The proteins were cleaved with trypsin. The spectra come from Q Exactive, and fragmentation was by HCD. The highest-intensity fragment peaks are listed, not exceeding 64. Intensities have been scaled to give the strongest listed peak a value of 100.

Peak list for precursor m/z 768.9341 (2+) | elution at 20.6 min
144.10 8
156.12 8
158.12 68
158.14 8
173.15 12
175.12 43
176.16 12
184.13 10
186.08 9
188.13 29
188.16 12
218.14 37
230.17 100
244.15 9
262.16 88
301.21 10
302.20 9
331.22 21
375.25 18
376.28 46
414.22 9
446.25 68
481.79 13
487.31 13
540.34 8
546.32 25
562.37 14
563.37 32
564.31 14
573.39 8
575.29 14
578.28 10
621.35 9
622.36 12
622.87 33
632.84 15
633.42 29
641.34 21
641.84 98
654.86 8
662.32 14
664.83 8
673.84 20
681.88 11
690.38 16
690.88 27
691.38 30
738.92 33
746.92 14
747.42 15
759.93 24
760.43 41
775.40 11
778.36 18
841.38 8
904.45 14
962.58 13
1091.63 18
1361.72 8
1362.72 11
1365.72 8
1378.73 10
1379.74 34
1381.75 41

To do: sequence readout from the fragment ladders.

At charge 2+, a precursor m/z of 768.9341 gives a neutral mass of 1535.854 Da.

Take water plus a proton (19.018) as the start and read the y series from the C-terminus:
y1 175.12: +156.10 = R
y3 633.42: +458.30 = a gap that fits K(+229.16) + T (order open)
y? 962.58: +329.16 = a gap that this step does not resolve
y? 1091.63: +129.05 = E
Taking the last y ion from MH+ leaves 445.23 = a gap that fits D + T, or E + S, after taking off the terminal +229.16 (order open)

From a start of one proton (1.007), the b ions read from the N-terminal end:
b1 331.22: +330.21 = T with the terminal +229.16
b2 446.25: +115.03 = D
b3 575.29: +129.04 = E
b4 662.32: +87.03 = S
b5 775.40: +113.08 = L/I
b6 904.45: +129.05 = E
Step from the last b ion to MH+ less water: 614.40 = a gap that this step does not resolve

These singly charged ions give only part of the sequence: (tmt)-TDESLE[gap 458.30]R. L stands for leucine or isoleucine, which have the same mass.

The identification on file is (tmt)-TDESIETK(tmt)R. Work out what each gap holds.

The gap of 458.30 is TK(tmt), calculated 458.306.
Its calculated mass is 1535.856 Da, and the precursor gives 1535.854.

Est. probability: 99%
Labelled peaks:
175.12 → y1
633.42 → y3
962.58 → y6
481.79 → y6^2+
1091.63 → y7
546.32 → y7^2+
331.22 → b1
446.25 → b2
575.29 → b3
662.32 → b4
775.40 → b5
904.45 → b6
681.88 → b8^2+
759.93 → prec-H2O^2+
760.43 → prec-NH3^2+
230.17 → cleaved tag